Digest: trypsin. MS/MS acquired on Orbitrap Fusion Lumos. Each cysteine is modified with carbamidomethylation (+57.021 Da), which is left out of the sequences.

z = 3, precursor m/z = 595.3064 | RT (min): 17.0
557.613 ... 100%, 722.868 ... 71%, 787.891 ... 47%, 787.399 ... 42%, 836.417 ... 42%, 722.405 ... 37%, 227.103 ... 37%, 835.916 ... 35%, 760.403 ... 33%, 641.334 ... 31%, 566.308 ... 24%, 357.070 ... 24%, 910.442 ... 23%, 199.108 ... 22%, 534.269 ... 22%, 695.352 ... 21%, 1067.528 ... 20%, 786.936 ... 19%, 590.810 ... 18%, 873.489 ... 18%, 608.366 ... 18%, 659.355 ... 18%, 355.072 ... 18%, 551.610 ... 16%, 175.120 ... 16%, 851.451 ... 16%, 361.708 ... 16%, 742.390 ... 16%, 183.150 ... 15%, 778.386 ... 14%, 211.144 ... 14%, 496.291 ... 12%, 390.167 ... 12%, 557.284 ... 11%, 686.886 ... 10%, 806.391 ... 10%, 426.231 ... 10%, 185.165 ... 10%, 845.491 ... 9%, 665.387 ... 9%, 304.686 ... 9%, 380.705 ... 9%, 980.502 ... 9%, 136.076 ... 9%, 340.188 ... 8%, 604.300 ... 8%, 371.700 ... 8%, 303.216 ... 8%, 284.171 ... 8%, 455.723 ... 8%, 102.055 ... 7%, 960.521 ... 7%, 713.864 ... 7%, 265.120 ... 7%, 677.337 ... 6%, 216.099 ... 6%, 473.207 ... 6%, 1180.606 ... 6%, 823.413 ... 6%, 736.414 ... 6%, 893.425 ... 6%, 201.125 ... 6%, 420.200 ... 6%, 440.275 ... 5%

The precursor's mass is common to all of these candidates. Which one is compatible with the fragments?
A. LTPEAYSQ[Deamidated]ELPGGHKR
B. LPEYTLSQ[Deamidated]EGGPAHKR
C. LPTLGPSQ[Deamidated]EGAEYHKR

LPEYTLSQ[Deamidated]EGGPAHKR, candidate B.

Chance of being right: 99%
Assigned peaks: 175.120 -> y1, 303.216 -> y2, 440.275 -> y3, 608.366 -> y5, 304.686 -> y5(2+), 665.387 -> y6, 722.405 -> y7, 361.708 -> y7(2+), 851.451 -> y8, 426.231 -> y8(2+), 980.502 -> y9, 1067.528 -> y10, 534.269 -> y10(2+), 1180.606 -> y11, 590.810 -> y11(2+), 641.334 -> y12(2+), 722.868 -> y13(2+), 835.916 -> y15(2+), 557.613 -> y15(3+), 211.144 -> b2, 340.188 -> b3, 604.300 -> b5, 713.864 -> y13-H2O(2+), 778.386 -> y14-H2O(2+), 183.150 -> a2, 199.108 -> int(PE-CO), 201.125 -> int(LS), 227.103 -> int(PE), 265.120 -> int(YT), 390.167 -> int(PEY), 102.055 -> imm E, 136.076 -> imm Y, 836.417 -> y15(2+) 13C